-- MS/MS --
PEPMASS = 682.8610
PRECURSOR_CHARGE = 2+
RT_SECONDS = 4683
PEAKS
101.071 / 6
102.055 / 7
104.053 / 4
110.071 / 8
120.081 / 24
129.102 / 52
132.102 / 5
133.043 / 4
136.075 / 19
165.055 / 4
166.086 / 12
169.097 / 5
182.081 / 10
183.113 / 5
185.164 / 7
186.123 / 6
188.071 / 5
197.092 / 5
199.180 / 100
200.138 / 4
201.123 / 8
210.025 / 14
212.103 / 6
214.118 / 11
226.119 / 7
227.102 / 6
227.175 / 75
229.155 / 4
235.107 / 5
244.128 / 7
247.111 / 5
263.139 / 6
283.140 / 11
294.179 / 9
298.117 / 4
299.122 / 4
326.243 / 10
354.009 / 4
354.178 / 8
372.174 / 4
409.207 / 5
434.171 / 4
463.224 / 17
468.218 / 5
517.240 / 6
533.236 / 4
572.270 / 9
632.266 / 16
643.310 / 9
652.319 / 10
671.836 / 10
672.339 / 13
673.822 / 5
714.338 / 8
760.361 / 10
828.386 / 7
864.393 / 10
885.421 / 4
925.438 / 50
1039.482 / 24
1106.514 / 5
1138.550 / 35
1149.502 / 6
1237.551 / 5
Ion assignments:
imm F	120.081
imm Y	136.075
y1+	166.086
int VN-CO	186.123
a2+	199.180
int NP	212.103
int VN	214.118
b2+	227.175
int AY	235.107
int DK	244.128
int PNA	283.140
y2+	294.179
b3+	326.243
int PNAA	354.178
y3+	409.207
y8++	463.224
int PNAAY	517.240
y4+	572.270
int PNAAYD	632.266
y5+	643.310
y6+	714.338
y7+	828.386
y8+	925.438
y9+	1039.482
y10+	1138.550
Peptide candidates:
  IIVNPNAAYDKF (prob. 0.99)
PTMs: none
Calculated monoisotopic mass: 1363.7136 Da
Mass error: -4.5 ppm
Explained intensity: 63%
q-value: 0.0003
Protein match: Dynactin subunit 2 (DCTN2, Q13561)
Observed mass: 1363.707 Da
Cleavage: one end was not made by the enzyme
Residues whose order the peaks leave open: none

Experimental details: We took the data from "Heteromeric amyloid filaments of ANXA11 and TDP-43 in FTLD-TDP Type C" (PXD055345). The sample is from Homo sapiens. Sample conditions: material: prefrontal cortex, sarkosyl-insoluble filament extract; clinical group: FTLD-TDP type C; extract: sarkosyl-insoluble, chymotrypsin digest; fraction: 1. Proteolysis was carried out with chymotrypsin. Precursors were fragmented using HCD; instrument: Q Exactive Plus.